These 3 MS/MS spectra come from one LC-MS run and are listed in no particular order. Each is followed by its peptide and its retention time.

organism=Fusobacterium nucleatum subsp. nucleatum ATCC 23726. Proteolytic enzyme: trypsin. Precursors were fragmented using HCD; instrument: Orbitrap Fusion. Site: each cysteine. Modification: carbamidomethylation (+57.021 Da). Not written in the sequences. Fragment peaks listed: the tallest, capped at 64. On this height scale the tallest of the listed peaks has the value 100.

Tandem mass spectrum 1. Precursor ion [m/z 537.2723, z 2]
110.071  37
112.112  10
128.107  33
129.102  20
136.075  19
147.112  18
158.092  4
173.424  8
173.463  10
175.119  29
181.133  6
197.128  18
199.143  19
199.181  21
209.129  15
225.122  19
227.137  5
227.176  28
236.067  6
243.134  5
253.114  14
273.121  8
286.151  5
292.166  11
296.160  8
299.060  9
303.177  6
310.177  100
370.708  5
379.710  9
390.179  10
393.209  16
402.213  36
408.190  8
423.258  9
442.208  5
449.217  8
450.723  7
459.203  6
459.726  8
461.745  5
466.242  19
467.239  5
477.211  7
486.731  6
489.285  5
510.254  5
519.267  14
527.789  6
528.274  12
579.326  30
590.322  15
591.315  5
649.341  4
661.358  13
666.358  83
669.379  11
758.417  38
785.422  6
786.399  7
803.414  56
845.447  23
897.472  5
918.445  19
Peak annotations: 110.071 = imm H, 128.107 = a1, 136.075 = imm Y, 158.092 = y1-NH3, 175.119 = y1, 243.134 = a2, 286.151 = y2-NH3, 303.177 = y2, 390.179 = b3-H2O, 393.209 = y6-H2O++, 402.213 = y6++, 408.190 = b3, 449.217 = y3-NH3, 450.723 = y7-H2O++, 459.726 = y7++, 466.242 = y3, 477.211 = b4-H2O, 528.274 = parent-H2O++, 579.326 = y4, 666.358 = y5, 803.414 = y6, 918.445 = y7
Top candidate: (ac)-LDHSLYQR, good
Retention time: 23.4 min

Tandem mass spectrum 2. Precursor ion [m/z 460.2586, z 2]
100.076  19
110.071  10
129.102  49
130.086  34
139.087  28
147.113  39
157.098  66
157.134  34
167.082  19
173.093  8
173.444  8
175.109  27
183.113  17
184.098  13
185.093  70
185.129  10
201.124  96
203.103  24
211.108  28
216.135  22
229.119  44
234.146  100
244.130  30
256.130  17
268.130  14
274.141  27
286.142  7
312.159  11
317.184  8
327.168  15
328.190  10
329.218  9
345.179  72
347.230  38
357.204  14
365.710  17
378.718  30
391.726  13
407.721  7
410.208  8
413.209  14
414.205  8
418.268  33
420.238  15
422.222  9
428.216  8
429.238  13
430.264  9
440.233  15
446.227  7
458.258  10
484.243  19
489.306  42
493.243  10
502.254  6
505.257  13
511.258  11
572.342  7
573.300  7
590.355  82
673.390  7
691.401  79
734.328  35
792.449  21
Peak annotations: 100.076 = a1, 129.102 = y1-H2O, 130.086 = y1-NH3, 147.113 = y1, 157.134 = int. AI-CO, 173.093 = int. TA, 175.109 = int. TT-CO, 185.093 = int. TT-H2O, 185.129 = int. AI, 201.124 = a2, 203.103 = int. TT, 211.108 = b2-H2O, 216.135 = y2-H2O, 229.119 = b2, 234.146 = y2, 244.130 = int. TAA, 256.130 = int. TTA-H2O, 274.141 = int. TTA, 312.159 = b3-H2O, 329.218 = y3-H2O, 345.179 = int. TTAA, 347.230 = y3, 413.209 = b4-H2O, 418.268 = y4, 484.243 = b5-H2O, 489.306 = y5, 502.254 = b5, 572.342 = y6-H2O, 590.355 = y6, 673.390 = y7-H2O, 691.401 = y7, 792.449 = y8
Top candidate: (+26)-TTTTAAISK, good
Retention time: 19.9 min

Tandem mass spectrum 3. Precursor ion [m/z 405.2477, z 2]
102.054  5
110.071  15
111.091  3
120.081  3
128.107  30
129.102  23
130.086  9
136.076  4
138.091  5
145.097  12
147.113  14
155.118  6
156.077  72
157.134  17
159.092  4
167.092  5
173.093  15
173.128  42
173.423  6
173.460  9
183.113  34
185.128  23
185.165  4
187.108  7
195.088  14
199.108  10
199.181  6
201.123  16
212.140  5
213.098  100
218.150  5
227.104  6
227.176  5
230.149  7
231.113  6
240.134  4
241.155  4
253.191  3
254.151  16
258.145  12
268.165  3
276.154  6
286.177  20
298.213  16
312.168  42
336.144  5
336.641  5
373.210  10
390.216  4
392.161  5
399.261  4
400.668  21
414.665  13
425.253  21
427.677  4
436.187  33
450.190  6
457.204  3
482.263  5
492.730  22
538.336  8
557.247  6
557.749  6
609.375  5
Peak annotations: 110.071 = imm H, 145.097 = int. TA-CO, 156.077 = y1, 157.134 = int. AL-CO, 173.093 = int. TA, 173.128 = a2, 183.113 = b2-H2O, 185.128 = int. AL, 195.088 = y2-H2O, 199.181 = int. LL-CO, 201.123 = b2, 213.098 = y2, 227.176 = int. LL, 254.151 = b3-H2O, 268.165 = int. TAL-H2O, 286.177 = int. TAL, 298.213 = int. ALL, 312.168 = y3, 399.261 = int. TALL, 425.253 = y4, 538.336 = y5, 609.375 = y6
Top candidate: VTALLVGH, firm
Retention time: 26.6 min